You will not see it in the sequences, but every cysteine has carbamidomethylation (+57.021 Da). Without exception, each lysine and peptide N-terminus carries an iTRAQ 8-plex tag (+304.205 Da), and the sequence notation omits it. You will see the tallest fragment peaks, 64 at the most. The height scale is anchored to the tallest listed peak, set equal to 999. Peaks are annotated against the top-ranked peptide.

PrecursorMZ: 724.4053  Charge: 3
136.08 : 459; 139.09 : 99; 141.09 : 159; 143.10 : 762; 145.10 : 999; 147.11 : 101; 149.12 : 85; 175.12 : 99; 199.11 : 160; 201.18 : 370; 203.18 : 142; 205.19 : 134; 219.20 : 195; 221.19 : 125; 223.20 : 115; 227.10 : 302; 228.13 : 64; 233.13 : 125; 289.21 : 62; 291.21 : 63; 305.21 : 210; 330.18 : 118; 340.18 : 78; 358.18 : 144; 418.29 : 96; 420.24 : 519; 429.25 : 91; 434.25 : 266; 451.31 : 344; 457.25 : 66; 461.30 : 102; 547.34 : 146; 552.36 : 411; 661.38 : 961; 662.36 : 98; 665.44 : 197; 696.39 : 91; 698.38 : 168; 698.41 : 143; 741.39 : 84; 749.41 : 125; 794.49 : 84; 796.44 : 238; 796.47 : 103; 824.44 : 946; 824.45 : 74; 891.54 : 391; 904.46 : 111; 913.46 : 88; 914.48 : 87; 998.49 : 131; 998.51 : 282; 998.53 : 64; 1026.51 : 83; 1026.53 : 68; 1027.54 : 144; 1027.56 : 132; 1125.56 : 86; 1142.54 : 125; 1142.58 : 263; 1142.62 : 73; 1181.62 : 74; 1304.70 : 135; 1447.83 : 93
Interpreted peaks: 451.31 -> y1 +K; 552.36 -> y2 +T; 665.44 -> y3 +I; 794.49 -> y4 +E; 891.54 -> y5 +P; 434.25 -> b1 +E; 547.34 -> b2 +L; 661.38 -> b3 +N; 824.45 -> b4 +Y; 904.46 -> b5-NH3; 340.18 -> internal PEI; 358.18 -> internal YPP; 136.08 -> immonium Y; 305.21 -> tag ion
Best candidate: ELNYPPYVPEITK
Est. probability: 0.99
Modified residues: only the fixed ones; Formula: C88[13C]14H159N21[15N]2O28; Calculated mass: 2170.2135 Da; Cleavages seen: 9 of 12; From protein: P-type domain-containing protein (SI, A0ABI7WVT0); Position in protein: 1416-1428; Order not shown by the fragments: P5-V8

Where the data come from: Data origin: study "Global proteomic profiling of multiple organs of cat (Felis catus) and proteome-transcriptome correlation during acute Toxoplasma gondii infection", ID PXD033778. Biological source: Felis catus. Experimental condition: time: 7 days post-infection. Digestion enzyme: trypsin. Instrument for these spectra: TripleTOF 5600.